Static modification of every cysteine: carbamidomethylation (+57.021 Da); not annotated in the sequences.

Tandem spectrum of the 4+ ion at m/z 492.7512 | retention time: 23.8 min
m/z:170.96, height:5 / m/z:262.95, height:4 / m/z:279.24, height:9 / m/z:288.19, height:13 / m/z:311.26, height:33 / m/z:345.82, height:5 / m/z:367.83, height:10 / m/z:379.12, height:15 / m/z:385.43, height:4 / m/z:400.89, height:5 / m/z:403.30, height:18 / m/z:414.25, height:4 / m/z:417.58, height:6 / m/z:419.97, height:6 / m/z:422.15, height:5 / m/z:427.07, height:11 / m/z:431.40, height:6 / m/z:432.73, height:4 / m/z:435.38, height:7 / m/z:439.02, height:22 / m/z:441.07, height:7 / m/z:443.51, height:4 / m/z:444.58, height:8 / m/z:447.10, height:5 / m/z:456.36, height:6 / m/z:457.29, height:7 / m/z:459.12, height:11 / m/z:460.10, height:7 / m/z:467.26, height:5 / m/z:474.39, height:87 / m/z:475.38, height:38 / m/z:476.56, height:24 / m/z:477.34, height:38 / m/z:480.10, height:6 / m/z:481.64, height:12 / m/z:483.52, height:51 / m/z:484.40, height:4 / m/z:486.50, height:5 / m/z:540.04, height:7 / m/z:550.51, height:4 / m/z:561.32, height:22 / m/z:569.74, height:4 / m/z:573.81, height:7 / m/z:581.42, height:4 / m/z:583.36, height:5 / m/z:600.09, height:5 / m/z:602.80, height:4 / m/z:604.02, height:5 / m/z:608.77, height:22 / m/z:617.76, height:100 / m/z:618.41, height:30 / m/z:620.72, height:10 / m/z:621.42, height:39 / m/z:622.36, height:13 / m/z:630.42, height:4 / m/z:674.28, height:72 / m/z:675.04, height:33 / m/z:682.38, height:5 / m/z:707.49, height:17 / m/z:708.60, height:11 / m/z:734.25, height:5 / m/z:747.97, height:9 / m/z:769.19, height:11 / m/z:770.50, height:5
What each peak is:
b11^2: 617.76
y4: 474.39
b12^2: 674.28
y5: 621.42
y4 iso1: 475.38
y5^2: 311.26
b15^3: 561.32
y3: 403.30
y2: 288.19
y5 iso1: 622.36
y6^2: 367.83
b13^2 or y13-18^2: 747.97
Top hit: VKDIKEM[Oxidation]DTSALM[Oxidation]ADIR 99%
Modified residues: oxidation on M7 and oxidation on M13
Formula: C81H142N22O30S2
Monoisotopic mass: 1966.9704 Da
Mass error: +2.7 ppm
Explained intensity: 47%
Backbone bonds with an ion: 5 of 16
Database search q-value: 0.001
Order taken from the database: V1-A11, I16-R17

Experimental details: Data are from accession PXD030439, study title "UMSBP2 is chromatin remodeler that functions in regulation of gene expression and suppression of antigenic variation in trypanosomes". Sample origin: Trypanosoma brucei. Sample details: material: cell lysate; treatment: affinity pull-down with TbUMSBP2 bait; extract: high-salt eluate, SDS-PAGE gel band, tryptic digest. Digest: trypsin. These are CID spectra acquired on LTQ Orbitrap. Fragment masses are of low resolution, good to about 0.5 m/z.